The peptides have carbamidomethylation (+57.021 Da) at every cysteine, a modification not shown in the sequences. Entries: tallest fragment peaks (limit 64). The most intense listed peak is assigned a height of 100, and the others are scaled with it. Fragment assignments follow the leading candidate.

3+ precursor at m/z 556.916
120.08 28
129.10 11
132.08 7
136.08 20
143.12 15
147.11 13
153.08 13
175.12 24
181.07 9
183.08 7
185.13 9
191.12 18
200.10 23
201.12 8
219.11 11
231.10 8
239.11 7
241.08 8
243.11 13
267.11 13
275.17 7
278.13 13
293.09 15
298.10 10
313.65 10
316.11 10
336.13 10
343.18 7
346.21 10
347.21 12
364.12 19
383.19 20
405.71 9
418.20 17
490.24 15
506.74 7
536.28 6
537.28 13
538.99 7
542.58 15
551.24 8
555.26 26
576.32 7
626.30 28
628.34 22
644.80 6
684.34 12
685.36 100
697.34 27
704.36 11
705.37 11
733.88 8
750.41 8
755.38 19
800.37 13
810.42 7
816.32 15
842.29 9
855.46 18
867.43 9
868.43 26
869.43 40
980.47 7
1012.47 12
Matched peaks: 175.12: y1 +R, 418.20: y3 +QD, 555.26: y4 +H, 278.13: y4++, 626.30: y5 +A, 313.65: y5++, 697.34: y6 +A, 810.42: y7 +L, 405.71: y7++, 1012.47: y9 +SD, 506.74: y9++, 644.80: y11++ +FE, 181.07: b1 +[+43.0058]-H, 153.08: a1, 551.24: prec-NH3+++, 120.08: Imm-F
Assignment: [+43.0058]-HEAFESDLAAHQDR (prob. 0.85)
PTMs: carbamylation on the N-terminus | Molecular formula: C69H101N23O26 | Explained intensity: 26% | Bond coverage: 9 of 13 | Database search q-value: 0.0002 | Measured neutral mass: 1667.726 Da | Stretches of unproven order: E2-A3, F4-E5, S6-D7, Q12-D13

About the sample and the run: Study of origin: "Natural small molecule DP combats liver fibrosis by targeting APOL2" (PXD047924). Species of origin: Homo sapiens. The sample: strain: LX-2; material: hepatic stellate cells (live-cell labeling); comparison: 10 µM DP-PT probe versus no-probe control. Digest: trypsin. Precursors were fragmented using HCD; instrument: Q Exactive.